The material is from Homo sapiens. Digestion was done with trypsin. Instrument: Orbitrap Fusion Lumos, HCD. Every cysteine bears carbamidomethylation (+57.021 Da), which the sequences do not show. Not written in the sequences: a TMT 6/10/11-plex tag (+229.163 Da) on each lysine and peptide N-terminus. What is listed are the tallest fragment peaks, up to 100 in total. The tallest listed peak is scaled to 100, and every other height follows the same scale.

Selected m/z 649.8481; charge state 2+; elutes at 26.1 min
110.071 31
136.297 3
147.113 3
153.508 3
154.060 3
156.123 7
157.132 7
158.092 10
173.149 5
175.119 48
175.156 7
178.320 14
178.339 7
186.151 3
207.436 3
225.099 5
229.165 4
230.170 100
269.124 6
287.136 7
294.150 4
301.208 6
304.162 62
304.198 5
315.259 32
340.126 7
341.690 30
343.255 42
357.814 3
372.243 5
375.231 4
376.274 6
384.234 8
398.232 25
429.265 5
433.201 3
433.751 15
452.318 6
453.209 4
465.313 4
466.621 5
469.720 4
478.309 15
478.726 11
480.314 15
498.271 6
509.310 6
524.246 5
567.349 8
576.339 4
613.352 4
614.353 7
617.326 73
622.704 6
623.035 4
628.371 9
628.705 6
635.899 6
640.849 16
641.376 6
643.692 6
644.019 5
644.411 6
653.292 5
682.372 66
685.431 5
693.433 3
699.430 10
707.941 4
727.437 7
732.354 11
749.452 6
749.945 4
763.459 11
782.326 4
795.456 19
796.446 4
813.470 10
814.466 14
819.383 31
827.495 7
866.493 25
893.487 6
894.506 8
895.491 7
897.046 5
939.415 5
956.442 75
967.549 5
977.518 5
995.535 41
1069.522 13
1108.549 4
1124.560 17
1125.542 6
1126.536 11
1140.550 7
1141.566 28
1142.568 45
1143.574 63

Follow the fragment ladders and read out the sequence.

The neutral mass is 1297.682 Da for the 2+ precursor at m/z 649.8481.

y ions in order from the C-terminus, measured from water plus a proton (19.018):
y1 175.119: +156.101 = R
y2 304.162: +129.043 = E
y3 433.201: +129.039 = E
y5 617.326: +184.125 = tentatively A + L/I, order unknown
y6 732.354: +115.028 = D
y7 819.383: +87.029 = S
y8 956.442: +137.059 = H
From the final y ion to the whole peptide (MH+): 342.25 = L/I with the terminal +229.16

For the b series, read from the N-terminus and start from a proton (1.007):
b1 343.255: +342.248 = L/I with the terminal +229.16
b2 480.314: +137.059 = H
b3 567.349: +87.035 = S
b4 682.372: +115.023 = D
b5 795.456: +113.084 = L/I
b6 866.493: +71.037 = A
b7 995.535: +129.042 = E
(MH+ - H2O) less the final b ion: 285.14 = tentatively E + R, or V + W, order unknown

The matched sequence, IHSDLAEER, has a theoretical mass of 1297.683 Da. The steps do not tell L from I, so the letters chosen there are not shown by the ladders.

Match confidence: 99%
Explained peaks: 110.071: imm(H), 158.092: y1-NH3, 175.119: y1, 225.099: internal HS, 230.170: tag ion, 287.136: y2-NH3, 304.162: y2, 315.259: a1, 340.126: internal HSD, 341.690: b4^2, 343.255: b1, 398.232: b5^2, 433.201: y3, 433.751: b6^2, 452.318: a2, 453.209: internal HSDL, 469.720: y8-H2O^2, 478.726: y8^2, 480.314: b2, 498.271: b7^2, 567.349: b3, 617.326: y5, 640.849: precursor-H2O^2, 682.372: b4, 732.354: y6, 795.456: b5, 819.383: y7, 866.493: b6, 939.415: y8-NH3, 956.442: y8, 977.518: b7-H2O, 995.535: b7